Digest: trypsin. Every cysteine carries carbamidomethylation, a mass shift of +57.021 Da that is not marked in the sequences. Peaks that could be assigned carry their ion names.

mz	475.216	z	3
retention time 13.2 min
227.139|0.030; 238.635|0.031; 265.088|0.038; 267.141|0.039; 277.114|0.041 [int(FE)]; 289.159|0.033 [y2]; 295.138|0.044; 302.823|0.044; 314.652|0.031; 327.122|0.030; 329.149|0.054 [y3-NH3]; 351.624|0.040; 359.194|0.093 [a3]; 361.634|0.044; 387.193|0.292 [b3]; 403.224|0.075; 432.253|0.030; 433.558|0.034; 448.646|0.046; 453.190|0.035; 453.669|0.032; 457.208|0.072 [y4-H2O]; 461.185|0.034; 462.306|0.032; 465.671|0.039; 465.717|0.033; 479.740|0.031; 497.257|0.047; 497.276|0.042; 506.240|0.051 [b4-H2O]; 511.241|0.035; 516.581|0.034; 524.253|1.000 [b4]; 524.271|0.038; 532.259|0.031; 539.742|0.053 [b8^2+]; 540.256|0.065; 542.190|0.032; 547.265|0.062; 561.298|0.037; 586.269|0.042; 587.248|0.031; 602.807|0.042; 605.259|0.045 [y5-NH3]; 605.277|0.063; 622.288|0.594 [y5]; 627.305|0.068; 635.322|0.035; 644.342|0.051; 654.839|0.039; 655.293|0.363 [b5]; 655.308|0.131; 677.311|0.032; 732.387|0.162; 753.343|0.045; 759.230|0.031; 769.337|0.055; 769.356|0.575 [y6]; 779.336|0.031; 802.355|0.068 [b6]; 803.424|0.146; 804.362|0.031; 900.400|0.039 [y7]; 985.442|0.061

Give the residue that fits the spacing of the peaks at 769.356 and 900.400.
The observed gap, 131.044, agrees with the residue mass of methionine (M), 131.040.

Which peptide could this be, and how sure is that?
RTEHMFFEGNR [firm, 99%]

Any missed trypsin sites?
Missed after R1; count 1.

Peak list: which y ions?
y2, y5, y6 and y7.